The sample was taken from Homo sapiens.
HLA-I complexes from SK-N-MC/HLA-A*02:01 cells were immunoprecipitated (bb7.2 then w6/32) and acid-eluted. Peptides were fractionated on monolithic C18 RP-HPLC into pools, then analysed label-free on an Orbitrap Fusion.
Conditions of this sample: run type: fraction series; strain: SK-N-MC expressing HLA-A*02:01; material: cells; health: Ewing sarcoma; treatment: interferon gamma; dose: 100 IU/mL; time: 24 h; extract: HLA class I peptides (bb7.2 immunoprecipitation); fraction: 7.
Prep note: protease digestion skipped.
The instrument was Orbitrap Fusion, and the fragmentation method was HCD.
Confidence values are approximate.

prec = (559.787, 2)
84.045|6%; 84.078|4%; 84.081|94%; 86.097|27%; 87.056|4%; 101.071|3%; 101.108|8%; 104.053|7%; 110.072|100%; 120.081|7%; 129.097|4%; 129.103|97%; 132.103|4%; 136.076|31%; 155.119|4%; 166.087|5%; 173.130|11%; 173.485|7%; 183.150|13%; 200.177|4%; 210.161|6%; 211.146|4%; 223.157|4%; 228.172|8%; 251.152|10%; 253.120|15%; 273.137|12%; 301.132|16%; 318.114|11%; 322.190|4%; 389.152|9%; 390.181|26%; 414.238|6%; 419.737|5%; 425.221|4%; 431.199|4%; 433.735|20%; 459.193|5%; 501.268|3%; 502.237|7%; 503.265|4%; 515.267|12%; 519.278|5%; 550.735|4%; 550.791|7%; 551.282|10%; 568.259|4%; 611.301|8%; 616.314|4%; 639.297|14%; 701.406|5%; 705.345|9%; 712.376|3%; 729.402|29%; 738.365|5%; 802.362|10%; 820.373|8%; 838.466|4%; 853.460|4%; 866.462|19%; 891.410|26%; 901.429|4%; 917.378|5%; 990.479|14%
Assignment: KVADMALHYA
P(correct): 99%
Modified residues: none
Share of listed intensity explained: 71%
Source protein: T-complex protein 1 subunit theta (CCT8, P50990)
Protein positions: 296-305
Organism: Homo sapiens
What each peak is:
253.120 y(2)+
390.181 y(3)+
503.265 y(4)+
705.345 y(6)+
820.373 y(7)+
891.410 y(8)+
990.479 y(9)+
228.172 b(2)+
414.238 b(4)+
616.314 b(6)+
729.402 b(7)+
866.462 b(8)+
433.735 b(8)++
515.267 b(9)++
802.362 y(7)-H2O+
210.161 b(2)-H2O+
211.146 b(2)-NH3+
712.376 b(7)-NH3+
425.221 b(8)-NH3++
101.108 a(1)+
200.177 a(2)+
701.406 a(7)+
838.466 a(8)+
550.791 precursor-H2O++
551.282 precursor-NH3++
223.157 internal LH-CO
251.152 internal LH
273.137 internal HY-CO
301.132 internal HY
318.114 internal ADM
322.190 internal ALH
389.152 internal ADMA
431.199 internal DMAL
84.081 K-NH3 immonium
86.097 L/I immonium
104.053 M immonium
110.072 H immonium
136.076 Y immonium